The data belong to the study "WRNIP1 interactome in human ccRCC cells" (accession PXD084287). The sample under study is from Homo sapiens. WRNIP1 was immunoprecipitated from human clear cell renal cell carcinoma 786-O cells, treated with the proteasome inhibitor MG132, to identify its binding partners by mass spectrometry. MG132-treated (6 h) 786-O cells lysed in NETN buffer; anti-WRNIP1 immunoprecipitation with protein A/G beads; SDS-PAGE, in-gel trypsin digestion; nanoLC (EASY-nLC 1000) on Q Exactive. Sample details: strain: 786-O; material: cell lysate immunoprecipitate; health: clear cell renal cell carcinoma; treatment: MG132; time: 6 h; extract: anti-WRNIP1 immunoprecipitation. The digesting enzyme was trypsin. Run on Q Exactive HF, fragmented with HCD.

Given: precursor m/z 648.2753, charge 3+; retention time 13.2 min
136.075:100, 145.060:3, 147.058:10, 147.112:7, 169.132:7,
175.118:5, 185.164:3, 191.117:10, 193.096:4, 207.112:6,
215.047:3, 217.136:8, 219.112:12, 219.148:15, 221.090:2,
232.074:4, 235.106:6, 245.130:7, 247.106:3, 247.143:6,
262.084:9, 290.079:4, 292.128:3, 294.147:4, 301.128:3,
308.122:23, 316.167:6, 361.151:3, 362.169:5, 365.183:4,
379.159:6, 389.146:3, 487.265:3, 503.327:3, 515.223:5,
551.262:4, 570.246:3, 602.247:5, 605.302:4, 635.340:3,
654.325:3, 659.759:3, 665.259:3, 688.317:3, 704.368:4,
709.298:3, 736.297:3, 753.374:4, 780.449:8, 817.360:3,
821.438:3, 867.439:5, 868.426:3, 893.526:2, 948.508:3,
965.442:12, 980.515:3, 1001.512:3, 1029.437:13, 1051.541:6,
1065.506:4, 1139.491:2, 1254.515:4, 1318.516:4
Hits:
#1 SGYAFVDC[+71.0371]PDEHWAM[+15.9949]K [0.90]
PTMs: propionamide on C8 and oxidation on M15; Theoretical neutral mass: 1941.8026 Da; Precursor error: +0.8 ppm; Intensity explained: 72%; Backbone bonds with an ion: 13 of 15; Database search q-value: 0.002; Organism: Homo sapiens; Neutral mass: 1941.804 Da; Residues whose order the peaks leave open: S1-G2, P9-D10
Annotation: 136.075 Y immonium; 308.122 b3; 219.148 internal FV-CO; 1029.437 y8; 219.112 internal AF; 965.442 y8-CH4SO; 191.117 internal AF-CO; 262.084 internal DC[+71.0371]-CO; 147.112 y1; 235.106 internal YA; 207.112 internal YA-CO; 247.143 internal FV; 379.159 b4; 602.247 y9++; 362.169 internal FVD; 515.223 y8++; 551.262 y4; 290.079 internal DC[+71.0371]; 294.147 y2; 193.096 internal GY-CO; 1318.516 y10; 365.183 y3; 1254.515 y10-CH4SO; 659.759 y10++; 570.246 y9-CH4SO++; 817.360 y6; 688.317 y5; 665.259 internal PDEHW; 389.146 internal VDC[+71.0371]; 736.297 internal PDEHWA; 145.060 b2; 292.128 internal GYA; 361.151 b4-H2O; 487.265 y4-CH4SO; 709.298 y11++; 221.090 internal GY; 1139.491 y9-CH4SO